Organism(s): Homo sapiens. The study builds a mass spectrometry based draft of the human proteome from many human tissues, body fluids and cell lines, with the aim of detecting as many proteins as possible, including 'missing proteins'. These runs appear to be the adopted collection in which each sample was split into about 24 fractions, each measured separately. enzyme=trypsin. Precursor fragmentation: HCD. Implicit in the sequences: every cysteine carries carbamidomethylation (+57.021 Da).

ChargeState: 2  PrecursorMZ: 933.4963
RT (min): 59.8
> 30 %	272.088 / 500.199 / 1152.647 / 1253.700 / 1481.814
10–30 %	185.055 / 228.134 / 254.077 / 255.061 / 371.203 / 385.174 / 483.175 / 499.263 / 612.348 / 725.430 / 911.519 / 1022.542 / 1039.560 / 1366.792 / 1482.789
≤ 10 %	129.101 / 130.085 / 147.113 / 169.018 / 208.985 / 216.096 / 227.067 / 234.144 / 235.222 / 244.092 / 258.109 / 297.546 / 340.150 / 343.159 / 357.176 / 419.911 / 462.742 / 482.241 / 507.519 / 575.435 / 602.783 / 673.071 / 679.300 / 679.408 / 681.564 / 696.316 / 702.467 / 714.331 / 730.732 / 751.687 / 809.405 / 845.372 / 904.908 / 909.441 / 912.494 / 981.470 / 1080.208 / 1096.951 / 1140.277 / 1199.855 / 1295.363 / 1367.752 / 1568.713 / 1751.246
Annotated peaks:
- y1 +K, 147.11
- y2 +S, 234.14
- y3 +H, 371.20
- y4 +Q, 499.26
- y5 +I, 612.35
- y6 +L, 725.43
- y7 +W, 911.52
- y8 +Q, 1039.56
- y9 +L, 1152.65
- y10 +T, 1253.70
- y11 +I, 1366.79
- y12 +D, 1481.81
- b2 +[Acetyl]-DN, 272.09
- b3 +I, 385.17
- b4 +D, 500.20
- b6 +IT, 714.33
- y1-H2O, 129.10
- y1-NH3, 130.09
- y4-NH3, 482.24
- y8-NH3, 1022.54
- b2-H2O, 254.08
- b2-NH3, 255.06
- b4-NH3, 483.18
- b6-H2O, 696.32
- b7-H2O, 809.41
- a2, 244.09
- a3, 357.18
- internal NI, 228.13
- internal NID, 343.16
Likeliest peptide: [Acetyl]-DNIDITLQWLIQHSK, 99%
Mods: acetylation on the N-terminus | Formula: C84H132N22O26 | Calculated monoisotopic mass: 1864.9683 Da | Neutral mass: 1864.978 Da